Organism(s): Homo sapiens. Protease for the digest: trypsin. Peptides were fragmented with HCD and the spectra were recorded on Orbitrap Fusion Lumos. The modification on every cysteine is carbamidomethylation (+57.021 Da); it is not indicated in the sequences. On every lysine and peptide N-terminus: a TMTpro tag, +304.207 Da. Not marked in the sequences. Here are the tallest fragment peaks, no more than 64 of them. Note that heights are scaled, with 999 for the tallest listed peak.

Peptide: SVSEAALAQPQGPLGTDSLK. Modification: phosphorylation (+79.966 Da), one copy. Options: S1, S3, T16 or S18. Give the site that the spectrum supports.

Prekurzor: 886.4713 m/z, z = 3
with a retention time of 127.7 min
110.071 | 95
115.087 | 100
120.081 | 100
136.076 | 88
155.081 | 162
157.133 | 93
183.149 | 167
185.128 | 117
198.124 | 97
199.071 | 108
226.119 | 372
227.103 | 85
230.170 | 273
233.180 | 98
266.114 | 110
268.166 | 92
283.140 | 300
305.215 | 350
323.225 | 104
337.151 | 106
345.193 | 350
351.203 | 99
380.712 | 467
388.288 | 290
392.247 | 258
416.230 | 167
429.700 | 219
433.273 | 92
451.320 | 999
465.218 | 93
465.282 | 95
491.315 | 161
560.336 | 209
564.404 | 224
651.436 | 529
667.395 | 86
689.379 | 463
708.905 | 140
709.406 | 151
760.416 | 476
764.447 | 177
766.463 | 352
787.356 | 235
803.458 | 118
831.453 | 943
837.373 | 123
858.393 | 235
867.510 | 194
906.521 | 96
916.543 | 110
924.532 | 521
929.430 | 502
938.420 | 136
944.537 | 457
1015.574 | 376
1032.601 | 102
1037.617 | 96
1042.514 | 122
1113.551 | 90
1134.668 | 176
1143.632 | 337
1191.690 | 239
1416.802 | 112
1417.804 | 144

For b1 at 392.247 and b2 at 491.315, S3 gives a match and placement on S1 gives none. Looking at y6 at 924.532, b6 at 929.430 and y9 at 1191.690, the match is with S3, not with T16. S3, not S18, is consistent with y3 at 651.436, y6 at 924.532 and b6 at 929.430. S3 carries the modification: SVS[+79.9663]EAALAQPQGPLGTDSLK.

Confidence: almost certain, 99%
Fragment assignments: 155.081: int. GP | 157.133: int. AL-CO | 185.128: int. AL | 198.124: int. QP-CO | 226.119: int. QP | 268.166: int. GPL | 283.140: int. PQG | 305.215: intact tag | 392.247: b1 | 451.320: y1 | 491.315: b2 | 560.336: b3-H3PO4 | 564.404: y2 | 651.436: y3 | 689.379: b4-H3PO4 | 708.905: y11++ | 709.406: y11++ iso1 | 760.416: b5-H3PO4 | 766.463: y4 | 787.356: b4 | 831.453: b6-H3PO4 | 858.393: b5 | 867.510: y5 | 906.521: y6-H2O | 924.532: y6 | 929.430: b6 | 944.537: b7-H3PO4 | 1015.574: b8-H3PO4 | 1037.617: y7 | 1042.514: b7 | 1113.551: b8 | 1134.668: y8 | 1143.632: b9-H3PO4 | 1191.690: y9 | 1416.802: y11 | 1417.804: y11 iso1